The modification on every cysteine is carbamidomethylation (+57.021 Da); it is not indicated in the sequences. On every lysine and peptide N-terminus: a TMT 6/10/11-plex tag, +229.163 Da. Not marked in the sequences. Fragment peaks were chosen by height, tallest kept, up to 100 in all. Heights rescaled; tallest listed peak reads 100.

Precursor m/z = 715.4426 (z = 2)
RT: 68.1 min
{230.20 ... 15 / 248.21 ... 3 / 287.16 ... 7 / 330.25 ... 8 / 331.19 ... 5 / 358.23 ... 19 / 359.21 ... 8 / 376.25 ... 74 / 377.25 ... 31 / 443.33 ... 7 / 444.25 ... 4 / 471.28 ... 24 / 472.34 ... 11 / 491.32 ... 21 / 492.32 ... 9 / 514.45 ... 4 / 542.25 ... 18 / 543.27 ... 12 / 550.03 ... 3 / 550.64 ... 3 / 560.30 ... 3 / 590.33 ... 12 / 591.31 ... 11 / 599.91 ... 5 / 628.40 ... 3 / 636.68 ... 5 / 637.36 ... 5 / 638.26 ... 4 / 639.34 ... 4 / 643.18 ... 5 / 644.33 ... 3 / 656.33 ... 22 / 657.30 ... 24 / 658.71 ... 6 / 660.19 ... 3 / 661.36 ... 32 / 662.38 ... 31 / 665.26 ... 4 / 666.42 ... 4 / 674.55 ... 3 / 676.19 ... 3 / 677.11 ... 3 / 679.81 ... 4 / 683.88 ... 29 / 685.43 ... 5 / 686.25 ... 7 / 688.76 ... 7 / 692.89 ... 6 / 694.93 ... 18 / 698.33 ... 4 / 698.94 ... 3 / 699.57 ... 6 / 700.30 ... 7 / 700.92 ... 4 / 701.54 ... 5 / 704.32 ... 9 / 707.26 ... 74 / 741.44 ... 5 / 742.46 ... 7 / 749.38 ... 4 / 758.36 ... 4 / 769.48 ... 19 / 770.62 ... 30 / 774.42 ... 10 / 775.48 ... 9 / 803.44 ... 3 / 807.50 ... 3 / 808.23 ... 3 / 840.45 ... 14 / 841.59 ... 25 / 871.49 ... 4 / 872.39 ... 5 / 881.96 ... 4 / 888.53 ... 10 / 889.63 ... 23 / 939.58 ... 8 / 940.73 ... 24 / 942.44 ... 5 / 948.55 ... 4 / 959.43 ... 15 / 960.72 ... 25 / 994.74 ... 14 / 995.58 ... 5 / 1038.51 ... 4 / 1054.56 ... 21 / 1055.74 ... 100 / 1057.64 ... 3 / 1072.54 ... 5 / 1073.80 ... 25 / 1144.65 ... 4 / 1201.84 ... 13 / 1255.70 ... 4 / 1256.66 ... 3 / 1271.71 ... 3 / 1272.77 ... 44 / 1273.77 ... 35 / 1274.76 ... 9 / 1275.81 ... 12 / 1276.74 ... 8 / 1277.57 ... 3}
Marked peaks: y1 (376.25); y2 (491.32); y3 (590.33); y4 (661.36); y5 (774.42); y6 (888.53); y7 (959.43); y8 (1072.54); b1 (287.16); b2 (358.23); b3 (471.28); b4 (542.25); b5 (656.33); b6 (769.48); b7 (840.45); b8 (939.58); b9 (1054.56); y6-NH3 (871.49); a2 (330.25); a3 (443.33); a5 (628.40); a6 (741.44); p-NH3++ (707.26); y2 iso1 (492.32)
Top hit: GALANIAVDK
Assignment confidence: 99%
Precursor mass error: +0.0 ppm
Matched intensity: 35%
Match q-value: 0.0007
Organism: Homo sapiens
Neutral mass: 1428.871 Da
Cleavage: one end was not made by the enzyme
Stretches of unproven order: none

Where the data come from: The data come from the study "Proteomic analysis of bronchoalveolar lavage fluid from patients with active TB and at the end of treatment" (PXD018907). The material is from Homo sapiens. Sample details: material: bronchoalveolar lavage fluid supernatant; mixed groups: active TB pretreatment and end of treatment in one TMT set; extract: albumin and IgG depleted, C18 StageTip fractionated peptides; fraction: fraction 7. Peptides were produced with trypsin as the protease. Spectra were acquired by CID fragmentation; the instrument was Orbitrap Fusion Lumos. Fragments were measured at unit resolution, so match them within 0.5 m/z.